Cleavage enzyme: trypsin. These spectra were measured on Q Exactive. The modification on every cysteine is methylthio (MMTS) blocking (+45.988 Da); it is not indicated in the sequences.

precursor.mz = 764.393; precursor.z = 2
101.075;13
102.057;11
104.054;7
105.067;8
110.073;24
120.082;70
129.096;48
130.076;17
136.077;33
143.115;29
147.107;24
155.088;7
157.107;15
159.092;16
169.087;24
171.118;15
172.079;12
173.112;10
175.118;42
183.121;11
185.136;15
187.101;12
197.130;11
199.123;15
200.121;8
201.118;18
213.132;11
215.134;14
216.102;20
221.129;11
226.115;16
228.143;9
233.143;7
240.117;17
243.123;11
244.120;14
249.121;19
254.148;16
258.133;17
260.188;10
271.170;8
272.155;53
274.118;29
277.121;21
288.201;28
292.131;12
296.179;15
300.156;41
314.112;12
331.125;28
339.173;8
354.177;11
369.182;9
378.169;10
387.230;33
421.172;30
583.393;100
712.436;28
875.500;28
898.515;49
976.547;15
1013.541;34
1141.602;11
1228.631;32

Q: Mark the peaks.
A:
ion	m/z
y1 +R	175.12
y2 +I	288.20
y5 +PVV	583.39
y6 +E	712.44
y7 +W	898.52
y8 +D	1013.54
y9 +Q	1141.60
y10 +S	1228.63
b3 +(+42.01)-SGI	300.16
y1-H2O	157.11
a1	102.06
SQD internal	331.13
immonium W	159.09

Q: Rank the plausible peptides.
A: (+42.01)-SGISQDWEPVVIR
Confidence in the match: 0.99